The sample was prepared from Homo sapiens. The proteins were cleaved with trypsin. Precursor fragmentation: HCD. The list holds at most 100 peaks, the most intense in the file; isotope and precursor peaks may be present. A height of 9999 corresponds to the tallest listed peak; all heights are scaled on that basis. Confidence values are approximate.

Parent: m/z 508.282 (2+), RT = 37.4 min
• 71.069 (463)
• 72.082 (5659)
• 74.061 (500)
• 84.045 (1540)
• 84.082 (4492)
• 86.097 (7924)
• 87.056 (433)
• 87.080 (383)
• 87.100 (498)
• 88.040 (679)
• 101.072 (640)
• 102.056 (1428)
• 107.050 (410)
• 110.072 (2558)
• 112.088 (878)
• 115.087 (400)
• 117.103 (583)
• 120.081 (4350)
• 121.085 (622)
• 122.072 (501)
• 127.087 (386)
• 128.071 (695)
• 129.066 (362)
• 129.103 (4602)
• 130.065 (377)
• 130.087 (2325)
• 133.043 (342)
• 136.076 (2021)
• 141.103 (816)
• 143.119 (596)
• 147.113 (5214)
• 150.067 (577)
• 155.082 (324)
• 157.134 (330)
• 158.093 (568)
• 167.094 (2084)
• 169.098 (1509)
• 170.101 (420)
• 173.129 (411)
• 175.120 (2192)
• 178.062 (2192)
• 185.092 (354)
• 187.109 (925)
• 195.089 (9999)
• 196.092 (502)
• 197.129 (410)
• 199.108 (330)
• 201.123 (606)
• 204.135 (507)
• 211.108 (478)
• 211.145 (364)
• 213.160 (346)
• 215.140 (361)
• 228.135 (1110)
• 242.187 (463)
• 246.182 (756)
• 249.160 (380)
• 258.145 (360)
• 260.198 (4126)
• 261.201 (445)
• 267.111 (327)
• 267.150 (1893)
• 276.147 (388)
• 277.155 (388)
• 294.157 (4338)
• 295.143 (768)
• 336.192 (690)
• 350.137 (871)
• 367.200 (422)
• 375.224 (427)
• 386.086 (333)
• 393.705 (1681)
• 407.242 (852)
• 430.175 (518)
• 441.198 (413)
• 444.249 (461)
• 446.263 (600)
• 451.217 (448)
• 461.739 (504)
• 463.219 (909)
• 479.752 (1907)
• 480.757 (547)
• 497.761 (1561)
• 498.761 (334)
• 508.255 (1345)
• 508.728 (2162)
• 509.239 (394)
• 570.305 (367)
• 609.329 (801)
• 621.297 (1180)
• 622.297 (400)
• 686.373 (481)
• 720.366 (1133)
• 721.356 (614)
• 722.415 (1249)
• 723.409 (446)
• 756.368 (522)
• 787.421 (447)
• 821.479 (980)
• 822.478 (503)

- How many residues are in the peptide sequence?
  Its length is 9 residues.

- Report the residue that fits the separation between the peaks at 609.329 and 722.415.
  The residue matching the gap of 113.086 is leucine or isoleucine (L/I), residue mass 113.084.

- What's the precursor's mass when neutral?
  1014.549 Da; that is (m/z − 1.00728) times 2.

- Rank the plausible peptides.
  GHVLYADIK (prob. 99%)

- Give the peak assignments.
  Imm-V: 72.082
Imm-K-NH3: 84.082
Imm-L/I: 86.097
Imm-L/I M+1: 87.100
Imm-D: 88.040
Imm-H: 110.072
y1-H2O: 129.103
y1-NH3: 130.087
Imm-Y: 136.076
y1: 147.113
a2: 167.094
b2: 195.089
b2 M+1: 196.092
int VL: 213.160
y2-H2O: 242.187
int LY-CO: 249.160
y2: 260.198
y2 M+1: 261.201
b3-H2O: 276.147
int LY: 277.155
b3: 294.157
int YAD: 350.137
y3: 375.224
b4: 407.242
y4: 446.263
int LYAD: 463.219
b5: 570.305
y5: 609.329
y6: 722.415
b7: 756.368
y7: 821.479
y7 M+1: 822.478